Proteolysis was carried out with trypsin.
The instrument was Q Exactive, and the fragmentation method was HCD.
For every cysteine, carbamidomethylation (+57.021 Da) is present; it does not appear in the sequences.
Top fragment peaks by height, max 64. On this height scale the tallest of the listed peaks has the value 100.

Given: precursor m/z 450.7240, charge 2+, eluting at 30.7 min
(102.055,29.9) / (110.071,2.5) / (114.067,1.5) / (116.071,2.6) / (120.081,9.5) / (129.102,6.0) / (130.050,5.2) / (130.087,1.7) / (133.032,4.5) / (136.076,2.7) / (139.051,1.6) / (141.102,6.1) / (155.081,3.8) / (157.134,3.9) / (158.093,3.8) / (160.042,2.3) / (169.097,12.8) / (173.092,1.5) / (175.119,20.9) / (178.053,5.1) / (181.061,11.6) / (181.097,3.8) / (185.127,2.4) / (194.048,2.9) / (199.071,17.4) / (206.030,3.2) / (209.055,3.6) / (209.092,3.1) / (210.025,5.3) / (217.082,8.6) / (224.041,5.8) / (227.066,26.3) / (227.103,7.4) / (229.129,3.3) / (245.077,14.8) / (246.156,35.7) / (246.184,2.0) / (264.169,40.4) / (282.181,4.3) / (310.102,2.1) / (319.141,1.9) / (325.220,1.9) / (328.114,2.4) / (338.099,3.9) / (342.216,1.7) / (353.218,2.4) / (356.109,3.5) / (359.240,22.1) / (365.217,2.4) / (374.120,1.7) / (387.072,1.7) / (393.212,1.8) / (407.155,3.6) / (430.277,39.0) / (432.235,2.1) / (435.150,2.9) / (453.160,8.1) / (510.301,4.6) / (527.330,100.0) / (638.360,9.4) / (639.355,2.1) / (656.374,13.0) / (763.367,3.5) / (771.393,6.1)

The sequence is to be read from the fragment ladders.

The 2+ precursor at m/z 450.7240 corresponds to a neutral mass of 899.433 Da.

y series, read from the C-terminus, beginning at water plus a proton (19.018):
y1 175.119: +156.101 = R
y2 246.156: +71.037 = A
y3 359.240: +113.084 = L/I
y4 430.277: +71.037 = A
y5 527.330: +97.053 = P
y6 656.374: +129.044 = E
y7 771.393: +115.019 = D
Gap from the last y ion to MH+: 129.05 = E

b series, reading in from the N-terminus, initial value a proton (1.007):
b2 245.077: +244.070 = a gap that fits D + E, or M(+15.99) + P (order open)
b3 374.120: +129.043 = E

The matching sequence is EDEPAIAR, which has a calculated mass of 899.435 Da. Telling L from I takes more than these masses.

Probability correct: 99%
Identified fragments:
m/z 102.055: a1
m/z 141.102: internal-PA-CO
m/z 157.134: internal-AI-CO
m/z 158.093: y1-NH3
m/z 169.097: internal-PA
m/z 175.119: y1
m/z 185.127: internal-AI
m/z 209.092: internal-EP-H2O
m/z 217.082: a2
m/z 227.066: b2-H2O
m/z 227.103: internal-EP
m/z 229.129: y2-NH3
m/z 245.077: b2
m/z 246.156: y2
m/z 264.169: y5(2+)
m/z 282.181: internal-PAI
m/z 342.216: y3-NH3
m/z 353.218: internal-PAIA
m/z 356.109: b3-H2O
m/z 359.240: y3
m/z 374.120: b3
m/z 430.277: y4
m/z 453.160: b4-H2O
m/z 510.301: y5-NH3
m/z 527.330: y5
m/z 638.360: y6-H2O
m/z 656.374: y6
m/z 771.393: y7